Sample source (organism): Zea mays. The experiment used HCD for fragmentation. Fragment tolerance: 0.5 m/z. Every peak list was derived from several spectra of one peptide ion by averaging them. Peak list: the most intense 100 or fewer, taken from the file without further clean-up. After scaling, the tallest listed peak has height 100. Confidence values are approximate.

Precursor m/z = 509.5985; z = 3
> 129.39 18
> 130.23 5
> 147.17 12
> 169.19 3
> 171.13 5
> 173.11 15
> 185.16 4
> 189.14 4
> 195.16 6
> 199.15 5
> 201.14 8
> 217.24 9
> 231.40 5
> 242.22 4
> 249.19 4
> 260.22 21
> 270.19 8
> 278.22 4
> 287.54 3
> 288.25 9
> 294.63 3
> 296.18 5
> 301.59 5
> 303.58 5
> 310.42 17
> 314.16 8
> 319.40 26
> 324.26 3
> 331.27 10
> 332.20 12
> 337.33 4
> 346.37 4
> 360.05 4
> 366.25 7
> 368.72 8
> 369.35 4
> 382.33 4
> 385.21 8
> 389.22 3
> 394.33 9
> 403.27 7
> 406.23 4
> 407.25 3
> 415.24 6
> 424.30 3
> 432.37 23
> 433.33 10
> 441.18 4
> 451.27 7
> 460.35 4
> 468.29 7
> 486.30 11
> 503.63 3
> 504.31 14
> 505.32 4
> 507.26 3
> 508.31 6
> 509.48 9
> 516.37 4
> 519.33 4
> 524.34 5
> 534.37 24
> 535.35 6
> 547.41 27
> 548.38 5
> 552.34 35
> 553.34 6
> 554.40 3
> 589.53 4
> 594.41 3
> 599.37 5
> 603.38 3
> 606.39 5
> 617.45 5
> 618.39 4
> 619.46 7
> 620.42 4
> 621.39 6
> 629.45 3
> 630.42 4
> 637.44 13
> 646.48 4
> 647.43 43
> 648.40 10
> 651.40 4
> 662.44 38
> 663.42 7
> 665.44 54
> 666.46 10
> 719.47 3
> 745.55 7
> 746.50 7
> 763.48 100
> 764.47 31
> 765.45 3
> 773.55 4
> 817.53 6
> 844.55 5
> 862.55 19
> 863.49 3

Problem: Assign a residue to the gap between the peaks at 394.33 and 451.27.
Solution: They sit 56.94 apart, and that matches glycine (G) (residue mass 57.02).

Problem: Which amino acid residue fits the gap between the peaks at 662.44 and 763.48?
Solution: Measured gap 101.04 versus residue mass 101.05: a match to threonine (T).

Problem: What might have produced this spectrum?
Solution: GAQHGTIVTDDTALK (confident, 99%)

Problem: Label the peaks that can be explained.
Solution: 147.17: y1; 260.22: y2; 331.27: y3; 432.37: y4; 547.41: y5; 662.44: y6; 763.48: y7; 862.55: y8; 394.33: b4; 451.27: b5; 552.34: b6; 665.44: b7; 534.37: b6-H2O; 647.43: b7-H2O; 553.34: b6 iso1; 648.40: b7-H2O iso1; 663.42: y6 iso1; 666.46: b7 iso1; 863.49: y8 iso1